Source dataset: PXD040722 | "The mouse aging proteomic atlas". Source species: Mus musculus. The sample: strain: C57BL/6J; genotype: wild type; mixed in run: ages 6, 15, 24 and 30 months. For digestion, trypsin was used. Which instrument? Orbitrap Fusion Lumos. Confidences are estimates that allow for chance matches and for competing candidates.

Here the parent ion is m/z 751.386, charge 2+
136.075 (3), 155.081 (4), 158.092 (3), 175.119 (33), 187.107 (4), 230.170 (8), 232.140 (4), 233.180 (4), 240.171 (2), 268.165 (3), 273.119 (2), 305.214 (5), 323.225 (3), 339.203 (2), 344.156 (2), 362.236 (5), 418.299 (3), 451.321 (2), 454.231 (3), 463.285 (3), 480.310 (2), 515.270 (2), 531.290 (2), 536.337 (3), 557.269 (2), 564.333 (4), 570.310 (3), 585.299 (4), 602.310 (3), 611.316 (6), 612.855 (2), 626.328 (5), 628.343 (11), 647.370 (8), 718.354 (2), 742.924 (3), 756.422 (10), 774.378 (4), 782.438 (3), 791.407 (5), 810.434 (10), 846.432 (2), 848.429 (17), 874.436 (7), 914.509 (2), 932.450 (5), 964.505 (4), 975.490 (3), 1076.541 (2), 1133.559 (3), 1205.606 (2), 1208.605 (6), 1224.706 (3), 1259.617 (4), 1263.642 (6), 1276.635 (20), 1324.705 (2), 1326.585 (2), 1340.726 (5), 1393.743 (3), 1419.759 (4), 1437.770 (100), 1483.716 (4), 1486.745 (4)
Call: [+304.2071]-GTTM[+15.9949]YPGIADR (50%); alternatively [+304.2071]-GTTM[+15.9949]YPGLADR (50%)
Interpreted peaks for the first candidate:
| m/z | ion |
|---|---|
| 136.075 | Y immonium |
| 158.092 | y1-NH3 |
| 175.119 | y1 |
| 268.165 | internal PGI |
| 273.119 | y2-NH3 |
| 305.214 | intact tag |
| 339.203 | internal PGIA |
| 344.156 | y3-NH3 |
| 362.236 | b1 |
| 454.231 | internal PGIAD |
| 463.285 | b2 |
| 531.290 | y5 |
| 536.337 | a3 |
| 564.333 | b3 |
| 611.316 | y6-NH3 |
| 628.343 | y6 |
| 647.370 | b4-CH4SO |
| 774.378 | y7-NH3 |
| 791.407 | y7 |
| 810.434 | b5-CH4SO |
| 846.432 | a5 |
| 874.436 | b5 |
| 964.505 | b7-CH4SO |
| 975.490 | y9-CH4SO |
| 1076.541 | y10-CH4SO |